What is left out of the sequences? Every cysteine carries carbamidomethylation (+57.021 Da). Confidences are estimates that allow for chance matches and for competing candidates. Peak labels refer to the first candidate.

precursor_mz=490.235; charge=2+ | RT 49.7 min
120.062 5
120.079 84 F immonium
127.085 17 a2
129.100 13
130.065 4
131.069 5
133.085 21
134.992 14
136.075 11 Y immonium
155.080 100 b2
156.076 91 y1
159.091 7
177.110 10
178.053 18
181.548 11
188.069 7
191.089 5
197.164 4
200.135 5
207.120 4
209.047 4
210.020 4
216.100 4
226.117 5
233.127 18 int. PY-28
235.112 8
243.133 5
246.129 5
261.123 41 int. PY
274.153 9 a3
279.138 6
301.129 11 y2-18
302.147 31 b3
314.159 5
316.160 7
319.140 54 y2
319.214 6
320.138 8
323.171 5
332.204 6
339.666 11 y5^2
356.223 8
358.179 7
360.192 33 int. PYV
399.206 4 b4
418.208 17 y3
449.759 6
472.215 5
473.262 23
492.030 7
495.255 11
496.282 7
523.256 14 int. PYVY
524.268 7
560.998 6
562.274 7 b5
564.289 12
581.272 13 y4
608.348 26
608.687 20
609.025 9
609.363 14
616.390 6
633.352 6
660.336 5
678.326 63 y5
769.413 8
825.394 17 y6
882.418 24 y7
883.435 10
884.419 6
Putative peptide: PGFPYVYH
Confidence in the match: high, 99%
Backbone bonds with an ion: 7 of 7; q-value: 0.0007; Protein match: Proline-rich protein 27 (PRR27, Q6MZM9); Protein positions: 82-89

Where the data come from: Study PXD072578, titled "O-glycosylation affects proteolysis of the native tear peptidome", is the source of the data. Derived from Homo sapiens. The sample: material: tear fluid; extract: endogenous peptides (10 kDa filtrate). The spectra come from peptides that were not subjected to protease digestion. The instrument in this experiment was Orbitrap Eclipse; ions were fragmented by HCD.